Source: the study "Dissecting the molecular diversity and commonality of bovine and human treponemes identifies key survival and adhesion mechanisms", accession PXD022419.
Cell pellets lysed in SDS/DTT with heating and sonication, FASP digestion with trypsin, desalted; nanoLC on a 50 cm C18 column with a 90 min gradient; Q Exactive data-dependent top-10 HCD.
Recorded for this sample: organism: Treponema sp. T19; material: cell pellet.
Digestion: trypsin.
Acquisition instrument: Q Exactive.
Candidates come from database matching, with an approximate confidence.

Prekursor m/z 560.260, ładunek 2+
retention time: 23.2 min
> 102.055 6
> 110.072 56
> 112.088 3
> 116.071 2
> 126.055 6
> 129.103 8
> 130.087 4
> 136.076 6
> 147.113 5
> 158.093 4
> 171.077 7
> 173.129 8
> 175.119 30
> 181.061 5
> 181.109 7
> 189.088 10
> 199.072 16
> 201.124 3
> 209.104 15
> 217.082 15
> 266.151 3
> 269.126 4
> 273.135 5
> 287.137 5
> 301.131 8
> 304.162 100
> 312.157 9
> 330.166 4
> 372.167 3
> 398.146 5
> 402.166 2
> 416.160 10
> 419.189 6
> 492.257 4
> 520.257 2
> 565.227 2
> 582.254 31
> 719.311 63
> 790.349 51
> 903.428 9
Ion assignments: 102.055 is a1, 110.072 is immonium H, 112.088 is immonium R-NH3, 136.076 is immonium Y, 158.093 is y1-NH3, 173.129 is internal-SL-CO, 175.119 is y1, 181.109 is internal-AH-CO, 189.088 is a2, 199.072 is b2-H2O, 201.124 is internal-SL, 209.104 is internal-AH, 217.082 is b2, 273.135 is internal-HY-CO, 287.137 is y2-NH3, 301.131 is internal-HY, 304.162 is y2, 312.157 is b3-H2O, 330.166 is b3, 372.167 is internal-AHY, 402.166 is y3-NH3, 416.160 is internal-HYD, 419.189 is y3, 520.257 is b5-H2O, 565.227 is y4-NH3, 582.254 is y4, 719.311 is y5, 790.349 is y6, 903.428 is y7
Proposed sequence: ESLAHYDER
Reliability: firm, 99%
Modifications: none
Calculated monoisotopic mass: 1118.4993 Da
Bond coverage: 7 of 8
Observed mass: 1118.505 Da